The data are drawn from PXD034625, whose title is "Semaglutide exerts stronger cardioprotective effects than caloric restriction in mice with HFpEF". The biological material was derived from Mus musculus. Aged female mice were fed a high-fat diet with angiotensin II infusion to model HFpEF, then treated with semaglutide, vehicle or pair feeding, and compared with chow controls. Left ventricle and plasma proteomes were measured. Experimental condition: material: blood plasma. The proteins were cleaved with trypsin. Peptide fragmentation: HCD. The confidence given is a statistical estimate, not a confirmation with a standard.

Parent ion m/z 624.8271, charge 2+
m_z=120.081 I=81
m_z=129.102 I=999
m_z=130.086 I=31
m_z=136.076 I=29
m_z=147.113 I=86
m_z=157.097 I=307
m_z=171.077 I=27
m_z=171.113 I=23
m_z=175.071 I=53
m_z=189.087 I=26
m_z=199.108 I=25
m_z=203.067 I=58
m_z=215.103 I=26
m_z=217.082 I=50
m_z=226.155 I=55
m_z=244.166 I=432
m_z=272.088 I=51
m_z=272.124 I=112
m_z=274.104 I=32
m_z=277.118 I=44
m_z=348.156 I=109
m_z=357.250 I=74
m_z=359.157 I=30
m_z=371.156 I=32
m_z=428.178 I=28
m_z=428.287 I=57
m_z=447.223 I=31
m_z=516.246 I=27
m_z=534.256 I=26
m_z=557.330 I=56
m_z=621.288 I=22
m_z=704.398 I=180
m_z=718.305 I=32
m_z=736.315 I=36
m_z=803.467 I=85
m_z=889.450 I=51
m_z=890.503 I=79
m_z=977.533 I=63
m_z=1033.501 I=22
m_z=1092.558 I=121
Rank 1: GVDSSVFEALPK (0.99)
PTMs: none
Molecular formula: C56H89N13O19
Calculated monoisotopic mass: 1247.6398 Da
Explained intensity: 86%
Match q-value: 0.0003
From protein: Out at first protein homolog (Oaf, Q8QZR4)
Taxon: Mus musculus
Neutral mass: 1247.640 Da
Order not shown by the fragments: G1-V2
Assignments:
  120.081 immonium F
  129.102 a2
  130.086 y1-NH3
  147.113 y1
  157.097 b2
  175.071 internal SS
  203.067 internal DS
  215.103 internal VD
  226.155 y2-H2O
  244.166 y2
  272.124 b3
  277.118 internal FE
  348.156 internal FEA
  357.250 y3
  359.157 b4
  428.178 b5-H2O
  428.287 y4
  447.223 internal VFEA
  557.330 y5
  704.398 y6
  803.467 y7
  890.503 y8
  977.533 y9
  1092.558 y10